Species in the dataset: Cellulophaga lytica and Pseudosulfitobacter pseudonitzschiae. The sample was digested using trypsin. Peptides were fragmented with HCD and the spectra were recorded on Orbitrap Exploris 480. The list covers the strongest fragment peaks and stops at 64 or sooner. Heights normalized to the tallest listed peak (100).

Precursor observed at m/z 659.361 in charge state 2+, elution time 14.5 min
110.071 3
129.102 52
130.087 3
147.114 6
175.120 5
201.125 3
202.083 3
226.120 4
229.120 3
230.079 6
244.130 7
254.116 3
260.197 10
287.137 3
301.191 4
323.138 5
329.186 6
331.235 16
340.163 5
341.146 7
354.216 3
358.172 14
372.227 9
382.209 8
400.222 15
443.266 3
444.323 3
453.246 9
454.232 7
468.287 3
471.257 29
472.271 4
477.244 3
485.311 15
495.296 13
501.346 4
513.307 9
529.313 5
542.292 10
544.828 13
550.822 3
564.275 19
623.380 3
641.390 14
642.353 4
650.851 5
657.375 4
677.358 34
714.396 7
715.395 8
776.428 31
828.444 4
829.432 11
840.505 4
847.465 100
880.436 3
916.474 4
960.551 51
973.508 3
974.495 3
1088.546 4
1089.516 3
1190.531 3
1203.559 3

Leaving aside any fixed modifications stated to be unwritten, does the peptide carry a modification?
The answer is no.

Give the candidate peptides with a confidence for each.
NDKIAVISSTNR
Est. probability: 99%

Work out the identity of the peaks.
175.120 -> y1, 201.125 -> int. IS, 202.083 -> a2, 230.079 -> b2, 244.130 -> int. DK, 340.163 -> b3-18, 341.146 -> b3-17, 358.172 -> b3, 453.246 -> b4-18, 454.232 -> b4-17, 471.257 -> b4, 472.271 -> y9-17^2, 477.244 -> y4, 542.292 -> b5, 544.828 -> y10^2, 564.275 -> y5, 650.851 -> precursor-17^2, 677.358 -> y6, 776.428 -> y7, 847.465 -> y8, 960.551 -> y9

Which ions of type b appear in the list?
b2, b3, b4 and b5.

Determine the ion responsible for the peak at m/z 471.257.
You are looking at b4 at m/z 471.257, which corresponds to the first 4 residues (NDKI), charge 1+.